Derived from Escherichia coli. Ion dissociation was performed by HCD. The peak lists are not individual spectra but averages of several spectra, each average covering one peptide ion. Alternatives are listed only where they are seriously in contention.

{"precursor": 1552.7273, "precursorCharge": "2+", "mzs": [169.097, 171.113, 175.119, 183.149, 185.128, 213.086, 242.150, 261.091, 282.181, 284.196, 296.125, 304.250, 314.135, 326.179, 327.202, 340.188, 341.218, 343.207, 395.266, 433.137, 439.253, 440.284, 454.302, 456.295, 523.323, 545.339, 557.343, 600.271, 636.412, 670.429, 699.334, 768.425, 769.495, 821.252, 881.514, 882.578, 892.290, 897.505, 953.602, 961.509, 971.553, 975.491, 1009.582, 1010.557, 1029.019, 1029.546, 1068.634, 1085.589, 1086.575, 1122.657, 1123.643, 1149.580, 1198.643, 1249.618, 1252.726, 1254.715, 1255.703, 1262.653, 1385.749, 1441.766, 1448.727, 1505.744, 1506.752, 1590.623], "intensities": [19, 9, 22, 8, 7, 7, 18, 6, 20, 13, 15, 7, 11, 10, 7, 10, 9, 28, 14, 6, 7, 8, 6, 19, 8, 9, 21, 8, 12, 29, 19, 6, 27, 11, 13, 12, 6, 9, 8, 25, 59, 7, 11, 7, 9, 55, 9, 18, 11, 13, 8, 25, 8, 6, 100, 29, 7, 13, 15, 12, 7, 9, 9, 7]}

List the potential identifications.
{"MEPELVC[Carbamidomethyl]DSDDLDALM[Oxidation]DADALVITLPAR": 0.98}

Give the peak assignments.
175.119 y1, 343.207 y3, 456.295 y4, 557.343 y5, 670.429 y6, 769.495 y7, 882.578 y8, 953.602 y9, 1068.634 y10, 1254.715 y12, 261.091 b2, 600.271 b5, 699.334 b6, 1590.623 b14, 326.179 y3-NH3, 1122.657 y11-NH3, 282.181 internal LPA, 284.196 internal ALV, 340.188 internal PEL, 439.253 internal PELV, 1123.643 y11-NH3 13C, 1255.703 y12 13C

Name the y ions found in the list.
y1, y3, y4, y5, y6, y7, y8, y9, y10 and y12.